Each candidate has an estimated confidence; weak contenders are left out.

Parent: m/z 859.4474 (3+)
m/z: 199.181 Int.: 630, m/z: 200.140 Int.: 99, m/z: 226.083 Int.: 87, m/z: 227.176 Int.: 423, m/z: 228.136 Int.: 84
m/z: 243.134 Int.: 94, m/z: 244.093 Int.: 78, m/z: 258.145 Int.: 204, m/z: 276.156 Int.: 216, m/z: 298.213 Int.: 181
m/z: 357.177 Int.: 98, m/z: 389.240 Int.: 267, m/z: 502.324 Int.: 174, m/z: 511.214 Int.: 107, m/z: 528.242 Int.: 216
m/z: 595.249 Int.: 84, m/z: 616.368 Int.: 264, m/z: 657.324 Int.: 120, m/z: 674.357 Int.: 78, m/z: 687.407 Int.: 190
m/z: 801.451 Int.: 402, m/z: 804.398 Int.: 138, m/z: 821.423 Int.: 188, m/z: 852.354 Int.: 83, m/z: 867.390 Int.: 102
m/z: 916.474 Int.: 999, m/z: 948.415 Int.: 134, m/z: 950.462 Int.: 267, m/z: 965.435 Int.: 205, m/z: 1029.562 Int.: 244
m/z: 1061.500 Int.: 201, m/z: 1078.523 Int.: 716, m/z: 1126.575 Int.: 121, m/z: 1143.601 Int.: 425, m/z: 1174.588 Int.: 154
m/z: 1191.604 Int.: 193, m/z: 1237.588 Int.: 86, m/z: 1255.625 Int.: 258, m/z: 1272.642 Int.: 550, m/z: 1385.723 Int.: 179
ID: LIAFDNFEQLIENLDNANLIEK
Confidence: 99%
PTMs: none
Calculated mass: 2575.3170 Da
Precursor mass error: +1.3 ppm
Intensity explained: 89%
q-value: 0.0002
Protein: Nucleotide exchange factor Fes1 domain-containing protein (SMACR_04417, A0A8S8ZNA8)
Species: Sordaria macrospora
Precursor neutral mass: 2575.320 Da
Order not shown by the fragments: F4-N6, E21-K22
Peak assignments: a2 (199.181), internal-NL-28 (200.140), internal-EN-18 (226.083), b2 (227.176), internal-NL (228.136), internal-IE (243.134), internal-EN (244.093), y2-18 (258.145), y2 (276.156), b3 (298.213), internal-IEN (357.177), y3 (389.240), y4 (502.324), y5 (616.368), b6-17 (657.324), b6 (674.357), y6 (687.407), y7 (801.451), b7-17 (804.398), b7 (821.423), y8 (916.474), b8 (950.462), y9 (1029.562), b9-17 (1061.500), b9 (1078.523), y10-17 (1126.575), y10 (1143.601), b10-17 (1174.588), b10 (1191.604), y11-17 (1255.625), y11 (1272.642), y12 (1385.723)

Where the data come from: The specimen is from Sordaria macrospora. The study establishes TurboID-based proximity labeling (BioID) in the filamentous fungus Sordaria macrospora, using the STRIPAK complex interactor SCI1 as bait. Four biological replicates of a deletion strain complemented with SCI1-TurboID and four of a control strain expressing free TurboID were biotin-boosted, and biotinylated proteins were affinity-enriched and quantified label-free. Experimental condition: material: mycelium; medium: Sordaria Westergaard's medium with 50 nM biotin and 40 mg/L arginine; time: 4 days growth; treatment: biotin boost 10 µM, 30 min; extract: biotin affinity purification (Strep-Tactin). Proteolysis: trypsin. Run on Q Exactive HF. Where isotope peaks gave a fragment's charge, it was converted to its singly charged m/z.